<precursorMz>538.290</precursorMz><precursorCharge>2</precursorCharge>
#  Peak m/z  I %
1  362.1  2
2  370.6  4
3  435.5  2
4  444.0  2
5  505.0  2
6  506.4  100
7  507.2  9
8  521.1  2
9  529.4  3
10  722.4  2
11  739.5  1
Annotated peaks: [(370.6, "y6^2"), (444.0, "y7^2"), (529.4, "prec-H2O^2")]
Candidate peptides:
  [Acetyl]-M[Oxidation]FPTIRPR: probable, 90%
Calculated monoisotopic mass: 1074.5644 Da; Explained intensity: 7%; Bond coverage: 2 of 7; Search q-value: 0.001; Taxon: Synechocystis sp.; Observed mass: 1074.565 Da

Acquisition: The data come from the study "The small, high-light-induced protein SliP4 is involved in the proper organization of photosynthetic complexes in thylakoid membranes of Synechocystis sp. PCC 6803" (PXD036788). Taxon: Synechocystis sp. PCC 6803. Cleaved with trypsin. The instrument in this experiment was LTQ Orbitrap Velos. The fragment scans are low resolution (about ±0.5 m/z).